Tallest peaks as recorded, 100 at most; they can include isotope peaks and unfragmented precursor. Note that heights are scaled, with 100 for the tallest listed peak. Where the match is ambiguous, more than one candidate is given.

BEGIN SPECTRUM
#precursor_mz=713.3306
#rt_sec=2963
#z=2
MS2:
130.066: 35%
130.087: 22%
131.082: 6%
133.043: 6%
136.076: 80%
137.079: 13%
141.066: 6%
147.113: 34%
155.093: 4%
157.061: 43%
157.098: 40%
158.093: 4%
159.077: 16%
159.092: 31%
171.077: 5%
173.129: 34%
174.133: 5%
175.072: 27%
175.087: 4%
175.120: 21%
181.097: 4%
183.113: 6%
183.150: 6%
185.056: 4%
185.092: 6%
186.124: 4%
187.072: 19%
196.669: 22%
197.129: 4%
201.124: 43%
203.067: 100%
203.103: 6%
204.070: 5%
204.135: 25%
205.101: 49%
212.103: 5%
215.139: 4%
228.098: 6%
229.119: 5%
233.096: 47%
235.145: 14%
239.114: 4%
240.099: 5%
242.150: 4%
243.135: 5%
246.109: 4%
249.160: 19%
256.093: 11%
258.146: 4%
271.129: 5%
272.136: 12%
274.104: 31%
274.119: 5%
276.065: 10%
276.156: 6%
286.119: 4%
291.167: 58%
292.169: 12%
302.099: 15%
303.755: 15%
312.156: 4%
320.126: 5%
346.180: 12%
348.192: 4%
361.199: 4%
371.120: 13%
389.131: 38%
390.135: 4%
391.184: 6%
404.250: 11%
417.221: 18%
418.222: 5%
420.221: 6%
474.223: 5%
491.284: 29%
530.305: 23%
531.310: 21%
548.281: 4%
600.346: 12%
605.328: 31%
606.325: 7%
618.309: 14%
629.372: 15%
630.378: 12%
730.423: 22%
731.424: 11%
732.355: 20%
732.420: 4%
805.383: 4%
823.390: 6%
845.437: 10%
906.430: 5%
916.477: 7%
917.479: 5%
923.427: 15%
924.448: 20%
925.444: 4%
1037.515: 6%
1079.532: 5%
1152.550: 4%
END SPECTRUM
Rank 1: SDADLTW(+31.99)NSLSGK (90%)
PTMs: dioxidation on W7
Monoisotopic mass: 1424.6420 Da
Explained intensity: 37%
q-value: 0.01
Protein: Lactotransferrin (LTF, O77811)
Location: 448-460
Organism: Equus caballus
Neutral mass: 1424.647 Da
Order not fixed by the main ion series: S1-D2
Assigned peaks: {"130.087": "y1-NH3", "147.113": "y1", "159.092": "W immonium", "175.072": "a2", "185.056": "b2-H2O", "186.124": "y2-H2O", "203.067": "b2", "204.070": "b2 M+1", "204.135": "y2", "246.109": "a3", "256.093": "b3-H2O", "258.146": "internal LSG", "274.104": "b3", "291.167": "y3", "292.169": "y3 M+1", "302.099": "internal DAD", "371.120": "b4-H2O", "389.131": "b4", "390.135": "b4 M+1", "404.250": "y4", "491.284": "y5", "605.328": "y6", "805.383": "y7-H2O", "823.390": "y7", "906.430": "y8-H2O", "924.448": "y8", "925.444": "y8 M+1", "1152.550": "y10"}

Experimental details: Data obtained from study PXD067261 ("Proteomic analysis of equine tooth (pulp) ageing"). The sample comes from Equus caballus. Recorded for this sample: material: dental pulp of cheek tooth; extract: guanidine hydrochloride extract. Protease: trypsin. Measured on Q Exactive HF.